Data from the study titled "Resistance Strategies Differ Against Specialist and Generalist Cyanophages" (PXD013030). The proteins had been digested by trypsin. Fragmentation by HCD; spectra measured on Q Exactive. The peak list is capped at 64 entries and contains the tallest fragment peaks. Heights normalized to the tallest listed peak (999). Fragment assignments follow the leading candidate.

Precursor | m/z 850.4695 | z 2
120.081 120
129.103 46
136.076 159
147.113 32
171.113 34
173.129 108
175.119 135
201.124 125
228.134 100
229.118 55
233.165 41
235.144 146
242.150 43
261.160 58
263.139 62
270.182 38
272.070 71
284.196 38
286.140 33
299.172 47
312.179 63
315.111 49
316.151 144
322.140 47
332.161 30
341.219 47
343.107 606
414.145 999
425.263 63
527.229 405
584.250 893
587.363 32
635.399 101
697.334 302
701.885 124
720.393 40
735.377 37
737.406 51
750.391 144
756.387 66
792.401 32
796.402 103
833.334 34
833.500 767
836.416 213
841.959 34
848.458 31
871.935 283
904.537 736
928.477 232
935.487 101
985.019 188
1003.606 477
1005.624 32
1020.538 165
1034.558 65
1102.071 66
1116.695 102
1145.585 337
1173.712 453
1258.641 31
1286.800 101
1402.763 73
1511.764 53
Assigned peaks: y1 +R at 175.119, y2 +H at 312.179, y3 +L at 425.263, y5 +PI at 635.399, y7 +PT at 833.500, y8 +A at 904.537, y9 +V at 1003.606, y10 +L at 1116.695, y11 +G at 1173.712, y11^2 at 587.363, y12 +L at 1286.800, b3 +C[+39.9949]GA at 272.070, b4 +A at 343.107, b5 +A at 414.145, b6 +L at 527.229, b7 +G at 584.250, b8 +L at 697.334, b9 +V at 796.402, a4 at 315.111, precursor-NH3^2 at 841.959, int LG at 171.113, int ALG at 242.150, int GLV at 270.182, int LGL at 284.196, int GLVA at 341.219
Hits: {"C[+39.9949]GAAALGLVAPTPILHR": "70%"}